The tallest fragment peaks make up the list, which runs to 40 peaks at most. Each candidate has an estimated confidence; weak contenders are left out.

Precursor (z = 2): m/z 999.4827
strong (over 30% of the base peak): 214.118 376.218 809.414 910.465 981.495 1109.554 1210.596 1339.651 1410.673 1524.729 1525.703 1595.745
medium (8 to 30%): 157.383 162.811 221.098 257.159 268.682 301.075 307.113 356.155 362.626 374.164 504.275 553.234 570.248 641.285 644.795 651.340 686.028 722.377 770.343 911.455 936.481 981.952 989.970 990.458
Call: VNSTANAETQATSAFQTQK as its M+1 isotope
Posterior probability: 0.90
Protein: Retinoblastoma-associated protein (RB1, P06400)
Species: Homo sapiens
Order not shown by the fragments: V1-N2, S3-T4, T17-K19
Peak labels:
| m/z | ion |
|---|---|
| 376.218 | y3 |
| 504.275 | y4 |
| 651.340 | y5 |
| 722.377 | y6 |
| 809.414 | y7 |
| 910.465 | y8 |
| 981.495 | y9 |
| 1109.554 | y10 |
| 1210.596 | y11 |
| 1339.651 | y12 |
| 1410.673 | y13 |
| 1524.729 | y14 |
| 1595.745 | y15 |
| 214.118 | b2 |
| 257.159 | y2-H2O |
| 570.248 | b6-NH3 |
| 641.285 | b7-NH3 |
| 770.343 | b8-NH3 |
| 989.970 | prec-H2O++ |
| 990.458 | prec-NH3++ |
| 374.164 | internal NSTA |

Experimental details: The sample was sourced from Homo sapiens. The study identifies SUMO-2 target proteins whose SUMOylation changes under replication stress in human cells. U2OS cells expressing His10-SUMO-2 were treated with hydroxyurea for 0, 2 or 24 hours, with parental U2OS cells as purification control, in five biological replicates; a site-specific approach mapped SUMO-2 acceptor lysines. The sample: strain: U2OS; treatment: hydroxyurea; time: 2 h; extract: His10-SUMO-2 conjugate purification (denaturing). Proteolysis was carried out with trypsin. Fragment ions were generated by HCD.